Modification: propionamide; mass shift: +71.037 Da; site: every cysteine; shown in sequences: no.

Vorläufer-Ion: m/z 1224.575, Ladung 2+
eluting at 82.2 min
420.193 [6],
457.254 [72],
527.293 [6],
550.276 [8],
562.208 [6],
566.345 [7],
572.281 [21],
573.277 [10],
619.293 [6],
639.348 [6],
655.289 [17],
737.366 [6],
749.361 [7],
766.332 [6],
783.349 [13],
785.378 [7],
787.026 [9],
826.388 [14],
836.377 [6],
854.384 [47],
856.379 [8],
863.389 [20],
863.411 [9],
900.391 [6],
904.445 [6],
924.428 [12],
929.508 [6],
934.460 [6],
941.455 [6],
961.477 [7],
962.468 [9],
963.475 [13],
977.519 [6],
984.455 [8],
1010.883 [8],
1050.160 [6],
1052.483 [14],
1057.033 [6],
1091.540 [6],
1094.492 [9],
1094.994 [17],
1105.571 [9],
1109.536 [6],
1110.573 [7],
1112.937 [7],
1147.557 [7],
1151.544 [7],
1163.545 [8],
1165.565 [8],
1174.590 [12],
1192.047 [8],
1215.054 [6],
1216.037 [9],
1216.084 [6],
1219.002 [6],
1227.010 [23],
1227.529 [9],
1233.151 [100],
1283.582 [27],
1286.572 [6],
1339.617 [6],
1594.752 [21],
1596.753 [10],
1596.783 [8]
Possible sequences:
1. FLYGCQAPTICFVYQDPQGR	99%
Mods: only the fixed ones
Intensity explained: 45%
Measured neutral mass: 2447.135 Da
What each peak is:
420.193 [6] = ?,
457.254 [72] = y4,
527.293 [6] = ?,
550.276 [8] = ?,
562.208 [6] = ?,
566.345 [7] = ?,
572.281 [21] = y5,
573.277 [10] = ?,
619.293 [6] = ?,
639.348 [6] = ?,
655.289 [17] = b5,
737.366 [6] = ?,
749.361 [7] = y12^2,
766.332 [6] = b6-17,
783.349 [13] = b6,
785.378 [7] = ?,
787.026 [9] = ?,
826.388 [14] = a7,
836.377 [6] = b7-18,
854.384 [47] = b7,
856.379 [8] = ?,
863.389 [20] = ?,
863.411 [9] = y7,
900.391 [6] = ?,
904.445 [6] = ?,
924.428 [12] = ?,
929.508 [6] = ?,
934.460 [6] = ?,
941.455 [6] = ?,
961.477 [7] = ?,
962.468 [9] = y8,
963.475 [13] = ?,
977.519 [6] = ?,
984.455 [8] = y16^2,
1010.883 [8] = ?,
1050.160 [6] = ?,
1052.483 [14] = b9,
1057.033 [6] = ?,
1091.540 [6] = y9-18,
1094.492 [9] = y18^2,
1094.994 [17] = y18^2 isotope,
1105.571 [9] = ?,
1109.536 [6] = y9,
1110.573 [7] = ?,
1112.937 [7] = ?,
1147.557 [7] = b10-18,
1151.544 [7] = ?,
1163.545 [8] = ?,
1165.565 [8] = b10,
1174.590 [12] = ?,
1192.047 [8] = ?,
1215.054 [6] = ?,
1216.037 [9] = ?,
1216.084 [6] = ?,
1219.002 [6] = ?,
1227.010 [23] = ?,
1227.529 [9] = ?,
1233.151 [100] = ?,
1283.582 [27] = y10,
1286.572 [6] = ?,
1339.617 [6] = b11,
1594.752 [21] = y13,
1596.753 [10] = ?,
1596.783 [8] = ?

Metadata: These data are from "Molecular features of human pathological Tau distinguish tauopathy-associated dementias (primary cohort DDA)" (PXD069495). Origin (species): Homo sapiens. The sample: material: cerebral cortex; clinical group: chronic traumatic encephalopathy; extract: sarkosyl-insoluble fraction. Cleavage enzyme: trypsin. Measured on timsTOF Pro.